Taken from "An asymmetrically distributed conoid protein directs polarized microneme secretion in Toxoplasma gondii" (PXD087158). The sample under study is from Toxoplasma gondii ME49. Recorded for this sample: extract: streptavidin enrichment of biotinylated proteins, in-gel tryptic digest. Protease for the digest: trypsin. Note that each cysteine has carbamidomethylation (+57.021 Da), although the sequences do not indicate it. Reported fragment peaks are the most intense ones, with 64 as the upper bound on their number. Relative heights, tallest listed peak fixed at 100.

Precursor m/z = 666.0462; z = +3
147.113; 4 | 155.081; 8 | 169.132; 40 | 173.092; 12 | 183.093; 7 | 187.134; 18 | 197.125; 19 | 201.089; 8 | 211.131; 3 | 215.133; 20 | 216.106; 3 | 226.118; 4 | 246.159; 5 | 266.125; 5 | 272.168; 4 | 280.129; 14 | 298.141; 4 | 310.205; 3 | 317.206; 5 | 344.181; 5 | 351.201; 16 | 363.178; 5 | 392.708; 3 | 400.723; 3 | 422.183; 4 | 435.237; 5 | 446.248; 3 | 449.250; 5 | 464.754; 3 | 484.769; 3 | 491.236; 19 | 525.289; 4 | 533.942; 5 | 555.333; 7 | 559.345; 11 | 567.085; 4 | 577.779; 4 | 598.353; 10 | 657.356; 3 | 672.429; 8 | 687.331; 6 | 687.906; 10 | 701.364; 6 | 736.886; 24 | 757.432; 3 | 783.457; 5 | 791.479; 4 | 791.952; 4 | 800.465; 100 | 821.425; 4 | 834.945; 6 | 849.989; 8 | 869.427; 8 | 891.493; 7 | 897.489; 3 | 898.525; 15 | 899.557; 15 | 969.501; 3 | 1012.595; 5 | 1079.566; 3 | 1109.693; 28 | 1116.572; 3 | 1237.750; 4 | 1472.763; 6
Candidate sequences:
1) EAPVPQHQPLVQLLEAVK (confidence 0.99)
Calculated monoisotopic mass: 1995.1153 Da
Error: +0.7 ppm
Intensity explained: 48%
Bond coverage: 10 of 17
Observed mass: 1995.117 Da
Fragment matches:
147.113: y_1
559.345: y_5
672.429: y_6
899.557: y_8
1109.693: y_10
1237.750: y_11
687.906: y_12^2
800.465: y_14^2
898.525: y_16^2
201.089: b_2
298.141: b_3
783.457: y_7-NH3
791.952: y_14-NH3^2
280.129: b_3-H2O
869.427: b_8-H2O
1079.566: b_10-H2O
173.092: a_2
226.118: int. PQ
266.125: int. QH
363.178: int. PQH
491.236: int. PQHQ